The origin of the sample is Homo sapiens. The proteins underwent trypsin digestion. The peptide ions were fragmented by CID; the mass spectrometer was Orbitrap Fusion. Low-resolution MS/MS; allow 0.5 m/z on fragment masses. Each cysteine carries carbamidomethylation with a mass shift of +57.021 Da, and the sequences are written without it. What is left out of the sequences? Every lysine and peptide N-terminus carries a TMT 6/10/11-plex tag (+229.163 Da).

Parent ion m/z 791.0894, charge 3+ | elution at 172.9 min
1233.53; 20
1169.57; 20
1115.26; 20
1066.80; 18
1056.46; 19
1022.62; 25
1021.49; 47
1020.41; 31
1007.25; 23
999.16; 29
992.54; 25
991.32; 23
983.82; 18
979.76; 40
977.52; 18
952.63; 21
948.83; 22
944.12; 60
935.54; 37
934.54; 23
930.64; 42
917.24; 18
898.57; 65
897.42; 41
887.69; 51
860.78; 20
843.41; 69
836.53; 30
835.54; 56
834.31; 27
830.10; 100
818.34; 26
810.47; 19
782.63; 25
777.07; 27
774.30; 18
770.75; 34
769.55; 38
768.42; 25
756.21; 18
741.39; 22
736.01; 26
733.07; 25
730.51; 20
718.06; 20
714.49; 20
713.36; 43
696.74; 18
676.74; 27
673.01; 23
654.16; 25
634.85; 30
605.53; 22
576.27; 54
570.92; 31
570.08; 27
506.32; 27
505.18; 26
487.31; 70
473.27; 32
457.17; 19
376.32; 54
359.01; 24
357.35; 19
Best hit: EAFAWWPDLLAEHAEK
Posterior probability: 99%
Modifications: only the fixed ones; Formula: C107[13C]8H165N23[15N]2O29; Share of listed intensity explained: 26%; Cleavages seen: 8 of 15; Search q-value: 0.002; Taxon: Homo sapiens
Labelled peaks:
m/z 357.35: y4^2+
m/z 376.32: y1
m/z 457.17: y6^2+
m/z 505.18: y2
m/z 576.27: y3
m/z 713.36: y4
m/z 714.49: y4 iso1
m/z 769.55: y11^2+
m/z 830.10: b12^2+
m/z 834.31: b5
m/z 898.57: b13^2+
m/z 1007.25: y15^2+
m/z 1020.41: b6